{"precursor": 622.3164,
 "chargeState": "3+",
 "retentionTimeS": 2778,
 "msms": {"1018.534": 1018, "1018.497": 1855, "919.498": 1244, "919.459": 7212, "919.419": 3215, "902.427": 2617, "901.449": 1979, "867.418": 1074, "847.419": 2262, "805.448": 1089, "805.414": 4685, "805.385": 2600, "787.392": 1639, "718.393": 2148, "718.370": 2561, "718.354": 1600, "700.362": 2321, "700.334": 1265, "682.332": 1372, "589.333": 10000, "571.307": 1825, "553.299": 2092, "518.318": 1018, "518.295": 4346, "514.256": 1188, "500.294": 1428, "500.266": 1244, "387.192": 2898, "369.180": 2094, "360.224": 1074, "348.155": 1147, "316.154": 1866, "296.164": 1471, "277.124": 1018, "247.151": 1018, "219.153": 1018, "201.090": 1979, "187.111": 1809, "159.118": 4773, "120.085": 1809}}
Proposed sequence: SVEALAEFVNSEAGTNVK [99%]
Modified residues: none | Chemical formula: C80H129N21O30 | Share of listed intensity explained: 76% | Cleavages seen: 13 of 17 | Neutral mass: 1863.927 Da
Fragment assignments: a2 159.118 | b2 187.111 | EA internal 201.090 | FV-CO internal 219.153 | FV internal 247.151 | EF internal 277.124 | b3 316.154 | AEF internal 348.155 | y3 360.224 | b4-H2O 369.180 | b4 387.192 | b5 500.266 | y5-H2O 500.294 | y5 518.295 | b6-H2O 553.299 | b6 571.307 | y6 589.333 | b7-H2O 682.332 | b7 700.362 | y7 718.370 | y8-H2O 787.392 | y8 805.414 | b8 847.419 | y9-H2O 901.449 | y9-NH3 902.427 | y9 919.459 | y10 1018.534

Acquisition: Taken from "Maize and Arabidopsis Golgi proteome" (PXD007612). Species listed for the study: Arabidopsis thaliana and Zea mays. Peptides were produced with trypsin as the protease. Instrument: TripleTOF 5600.